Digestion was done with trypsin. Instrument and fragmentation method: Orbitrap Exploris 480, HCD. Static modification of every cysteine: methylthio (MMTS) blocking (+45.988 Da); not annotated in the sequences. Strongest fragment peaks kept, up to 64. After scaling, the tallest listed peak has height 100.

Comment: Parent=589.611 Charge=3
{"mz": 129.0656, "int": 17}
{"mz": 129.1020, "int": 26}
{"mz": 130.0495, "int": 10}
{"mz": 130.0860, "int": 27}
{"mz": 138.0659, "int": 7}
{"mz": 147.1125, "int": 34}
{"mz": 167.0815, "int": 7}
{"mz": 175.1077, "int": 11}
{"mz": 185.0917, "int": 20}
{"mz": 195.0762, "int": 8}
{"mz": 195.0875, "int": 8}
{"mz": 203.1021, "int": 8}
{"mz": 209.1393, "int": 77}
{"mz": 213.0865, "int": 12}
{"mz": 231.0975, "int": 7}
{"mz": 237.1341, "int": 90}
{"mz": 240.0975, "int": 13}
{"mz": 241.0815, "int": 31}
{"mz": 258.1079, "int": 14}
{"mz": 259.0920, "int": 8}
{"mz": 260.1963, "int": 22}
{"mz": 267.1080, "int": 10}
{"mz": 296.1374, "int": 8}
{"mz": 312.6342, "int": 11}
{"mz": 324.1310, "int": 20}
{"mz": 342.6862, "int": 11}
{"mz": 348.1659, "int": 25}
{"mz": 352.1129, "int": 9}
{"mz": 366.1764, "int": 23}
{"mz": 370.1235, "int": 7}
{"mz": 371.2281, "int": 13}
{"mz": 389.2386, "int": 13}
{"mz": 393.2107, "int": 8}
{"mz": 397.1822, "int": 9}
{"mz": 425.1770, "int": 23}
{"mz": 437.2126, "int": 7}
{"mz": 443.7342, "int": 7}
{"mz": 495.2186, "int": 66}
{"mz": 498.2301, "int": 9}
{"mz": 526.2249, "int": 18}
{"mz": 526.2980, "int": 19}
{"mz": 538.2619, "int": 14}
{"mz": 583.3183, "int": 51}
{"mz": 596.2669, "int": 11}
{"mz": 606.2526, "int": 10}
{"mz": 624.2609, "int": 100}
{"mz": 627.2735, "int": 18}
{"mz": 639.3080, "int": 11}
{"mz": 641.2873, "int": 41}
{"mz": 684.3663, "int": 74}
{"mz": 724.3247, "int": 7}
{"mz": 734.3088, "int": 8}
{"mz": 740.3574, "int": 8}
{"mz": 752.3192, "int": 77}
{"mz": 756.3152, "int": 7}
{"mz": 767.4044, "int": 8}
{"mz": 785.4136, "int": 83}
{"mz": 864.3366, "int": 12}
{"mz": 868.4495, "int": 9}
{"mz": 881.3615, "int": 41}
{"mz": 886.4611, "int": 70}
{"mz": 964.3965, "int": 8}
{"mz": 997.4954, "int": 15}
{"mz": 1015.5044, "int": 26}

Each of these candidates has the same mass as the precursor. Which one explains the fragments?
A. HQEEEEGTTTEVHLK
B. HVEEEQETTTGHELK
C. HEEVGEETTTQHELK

B - HVEEEQETTTGHELK. The matched b and y ions number 2 for A, 19 for B and 6 for C.

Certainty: confident
Peaks accounted for: y1-H2O+ 129.10, y1-NH3+ 130.09, y1+ 147.11, internal TT-CO 175.11, internal TT-H2O 185.09, internal GH 195.09, internal TT 203.10, a2+ 209.14, internal ET-H2O 213.09, internal ET 231.10, b2+ 237.13, internal EQ-H2O 240.10, internal EE-H2O 241.08, internal EQ 258.11, internal EE 259.09, y2+ 260.20, internal HE 267.11, internal TGH 296.14, b5++ 312.63, internal GHE 324.13, y6++ 342.69, b3-H2O+ 348.17, b3+ 366.18, y3-H2O+ 371.23, y3+ 389.24, y7++ 393.21, internal TTGH 397.18, internal TGHE 425.18, internal GHEL 437.21, y8++ 443.73, b4+ 495.22, y4+ 526.30, y5+ 583.32, a5+ 596.27, b5-H2O+ 606.25, b5+ 624.26, y6+ 684.37, a6+ 724.32, b6-H2O+ 734.31, b6+ 752.32, y7-H2O+ 767.40, y7+ 785.41, b7-NH3+ 864.34, y8-H2O+ 868.45, b7+ 881.36, y8+ 886.46, b8-H2O+ 964.40, y9-H2O+ 997.50, y9+ 1015.50